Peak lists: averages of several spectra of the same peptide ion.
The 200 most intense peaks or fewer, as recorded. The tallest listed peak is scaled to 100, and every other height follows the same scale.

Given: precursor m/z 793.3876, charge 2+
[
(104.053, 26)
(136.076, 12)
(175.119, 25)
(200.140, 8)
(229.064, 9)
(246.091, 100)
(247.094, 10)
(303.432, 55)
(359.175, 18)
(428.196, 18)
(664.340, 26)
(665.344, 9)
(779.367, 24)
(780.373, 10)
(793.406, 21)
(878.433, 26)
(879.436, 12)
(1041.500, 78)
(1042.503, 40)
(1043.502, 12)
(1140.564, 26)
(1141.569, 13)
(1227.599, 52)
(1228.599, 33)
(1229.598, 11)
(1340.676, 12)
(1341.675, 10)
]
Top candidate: MNISVYVDNLFDR
Chance of being right: 99%
Elemental formula: C70H108N18O22S
Calculated monoisotopic mass: 1584.7606 Da
Explained intensity: 88%
Backbone bonds with an ion: 8 of 12
Stretches of unproven order: M1-N2, N9-D12
Peaks accounted for: 246.091 b(2)+, 1041.500 y(8)+, 1227.599 y(10)+, 1042.503 y(8)+ isotope, 1228.599 y(10)+ isotope, 1140.564 y(9)+, 664.340 y(5)+, 104.053 imm(M), 878.433 y(7)+, 175.119 y(1)+, 779.367 y(6)+, 428.196 b(4)-H2O+, 359.175 b(3)+, 1141.569 y(9)+ isotope, 879.436 y(7)+ isotope, 1340.676 y(11)+, 1043.502 y(8)+ 2nd isotope, 136.076 imm(Y), 1229.598 y(10)+ 2nd isotope, 780.373 y(6)+ isotope, 247.094 b(2)+ isotope, 1341.675 y(11)+ isotope, 229.064 b(2)-NH3+, 665.344 y(5)+ isotope

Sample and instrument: Sampled organism(s): Escherichia coli. MS/MS fragmentation: HCD.